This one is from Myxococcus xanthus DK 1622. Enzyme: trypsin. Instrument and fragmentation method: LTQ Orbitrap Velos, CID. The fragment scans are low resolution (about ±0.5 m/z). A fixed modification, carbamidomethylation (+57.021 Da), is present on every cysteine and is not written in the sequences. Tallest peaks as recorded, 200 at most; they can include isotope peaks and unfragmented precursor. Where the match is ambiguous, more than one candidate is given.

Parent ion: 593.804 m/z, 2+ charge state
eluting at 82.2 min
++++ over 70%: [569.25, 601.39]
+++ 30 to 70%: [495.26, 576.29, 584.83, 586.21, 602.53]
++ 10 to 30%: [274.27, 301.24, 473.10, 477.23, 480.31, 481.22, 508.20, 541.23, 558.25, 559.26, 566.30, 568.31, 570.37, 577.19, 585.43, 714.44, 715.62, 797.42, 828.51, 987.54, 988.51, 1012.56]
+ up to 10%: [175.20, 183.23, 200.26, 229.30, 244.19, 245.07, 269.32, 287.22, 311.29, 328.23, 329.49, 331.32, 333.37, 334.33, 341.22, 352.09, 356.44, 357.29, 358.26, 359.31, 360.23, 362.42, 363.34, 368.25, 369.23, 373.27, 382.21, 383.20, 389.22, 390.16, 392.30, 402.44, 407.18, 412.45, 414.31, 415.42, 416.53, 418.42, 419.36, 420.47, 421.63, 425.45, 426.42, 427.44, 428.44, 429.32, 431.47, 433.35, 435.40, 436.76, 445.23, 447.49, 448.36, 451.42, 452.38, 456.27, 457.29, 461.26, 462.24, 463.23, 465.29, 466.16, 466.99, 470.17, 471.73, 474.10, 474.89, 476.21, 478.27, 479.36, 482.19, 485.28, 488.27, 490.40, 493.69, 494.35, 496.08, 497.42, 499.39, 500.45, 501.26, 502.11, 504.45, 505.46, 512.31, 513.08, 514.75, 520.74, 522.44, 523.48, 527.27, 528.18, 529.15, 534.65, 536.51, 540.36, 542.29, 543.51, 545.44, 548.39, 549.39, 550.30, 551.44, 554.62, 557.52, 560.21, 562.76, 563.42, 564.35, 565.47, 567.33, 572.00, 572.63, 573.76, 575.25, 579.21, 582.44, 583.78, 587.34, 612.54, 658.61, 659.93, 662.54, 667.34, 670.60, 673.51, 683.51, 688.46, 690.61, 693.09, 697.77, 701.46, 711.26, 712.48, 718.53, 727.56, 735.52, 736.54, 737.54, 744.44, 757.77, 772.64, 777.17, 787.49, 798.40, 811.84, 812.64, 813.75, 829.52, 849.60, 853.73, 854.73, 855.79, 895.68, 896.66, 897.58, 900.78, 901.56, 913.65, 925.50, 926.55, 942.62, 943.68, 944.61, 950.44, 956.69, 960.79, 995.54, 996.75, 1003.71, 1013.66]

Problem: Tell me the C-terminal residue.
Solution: R = arginine.

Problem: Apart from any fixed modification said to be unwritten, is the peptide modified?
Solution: Nope.

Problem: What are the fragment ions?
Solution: 175.20 = y(1), 274.27 = y(2), 373.27 = y(3), 601.39 = y(5), 301.24 = y(5)++, 714.44 = y(6), 828.51 = y(7), 565.47 = y(9)++, 473.10 = b(4), 586.21 = b(5), 1012.56 = b(9), 568.31 = b(5)-H2O, 569.25 = b(5)-NH3, 797.42 = b(7)-NH3, 445.23 = a(4), 558.25 = a(5), 584.83 = precursor-H2O++, 474.10 = b(4) isotope, 570.37 = b(5)-NH3 isotope, 587.34 = b(5) isotope, 602.53 = y(5) isotope, 715.62 = y(6) isotope, 798.40 = b(7)-NH3 isotope, 829.52 = y(7) isotope, 1013.66 = b(9) isotope

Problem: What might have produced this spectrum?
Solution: GDWNLPMVVR
ID confidence: near certain